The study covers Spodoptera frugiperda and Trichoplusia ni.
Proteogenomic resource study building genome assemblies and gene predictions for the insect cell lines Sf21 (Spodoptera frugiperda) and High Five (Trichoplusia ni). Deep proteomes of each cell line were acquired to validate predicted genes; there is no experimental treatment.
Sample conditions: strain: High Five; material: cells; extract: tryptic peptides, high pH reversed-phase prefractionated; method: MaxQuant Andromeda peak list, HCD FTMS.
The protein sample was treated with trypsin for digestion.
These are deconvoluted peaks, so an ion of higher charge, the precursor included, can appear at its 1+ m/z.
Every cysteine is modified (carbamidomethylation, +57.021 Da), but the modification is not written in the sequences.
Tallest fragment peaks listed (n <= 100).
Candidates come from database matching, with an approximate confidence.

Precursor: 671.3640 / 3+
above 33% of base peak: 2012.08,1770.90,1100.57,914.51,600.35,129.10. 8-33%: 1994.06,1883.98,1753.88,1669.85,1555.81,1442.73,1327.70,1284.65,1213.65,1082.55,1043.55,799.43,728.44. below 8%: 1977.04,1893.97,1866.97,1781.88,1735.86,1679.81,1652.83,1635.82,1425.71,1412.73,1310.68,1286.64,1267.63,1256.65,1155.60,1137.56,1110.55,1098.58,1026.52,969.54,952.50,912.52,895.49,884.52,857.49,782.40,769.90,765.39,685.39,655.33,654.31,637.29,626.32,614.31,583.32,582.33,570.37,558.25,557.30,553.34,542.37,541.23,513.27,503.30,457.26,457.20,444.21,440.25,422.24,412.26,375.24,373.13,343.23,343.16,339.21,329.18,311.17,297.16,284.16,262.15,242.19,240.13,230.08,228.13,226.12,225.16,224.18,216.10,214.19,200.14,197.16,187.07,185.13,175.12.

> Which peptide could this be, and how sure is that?
KLTNLDNLGEGEKPQLSR (firm, 99%)

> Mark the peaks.
175.12: y1 +R
262.15: y2 +S
375.24: y3 +L
503.30: y4 +Q
600.35: y5 +P
728.44: y6 +K
857.49: y7 +E
914.51: y8 +G
1043.55: y9 +E
1100.57: y10 +G
1213.65: y11 +L
1327.70: y12 +N
1442.73: y13 +D
1555.81: y14 +L
1669.85: y15 +N
1770.90: y16 +T
1883.98: y17 +L
242.19: b2 +KL
343.23: b3 +T
685.39: b6 +NLD
799.43: b7 +N
912.52: b8 +L
969.54: b9 +G
1098.58: b10 +E
1155.60: b11 +G
1284.65: b12 +E
1412.73: b13 +K
582.33: y5-H2O
583.32: y5-NH3
1026.52: y9-NH3
1082.55: y10-H2O
1310.68: y12-NH3
1425.71: y13-NH3
769.90: y14-NH3 2+
1652.83: y15-NH3
1753.88: y16-NH3
1866.97: y17-NH3
224.18: b2-H2O
225.16: b2-NH3
440.25: b4-NH3
553.34: b5-NH3
782.40: b7-NH3
895.49: b8-NH3
952.50: b9-NH3
1267.63: b12-NH3
214.19: a2
884.52: a8
1256.65: a12
2012.08: parent
187.07: int. GE
200.14: int. NL-CO
216.10: int. TN
226.12: int. PQ
228.13: int. NL
230.08: int. DN
311.17: int. LTN-H2O
329.18: int. LTN
339.21: int. PQL
343.16: int. NLD
373.13: int. GEGE
444.21: int. TNLD
457.20: int. NLDN

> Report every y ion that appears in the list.
y1, y2, y3, y4, y5, y6, y7, y8, y9, y10, y11, y12, y13, y14, y15, y16 and y17.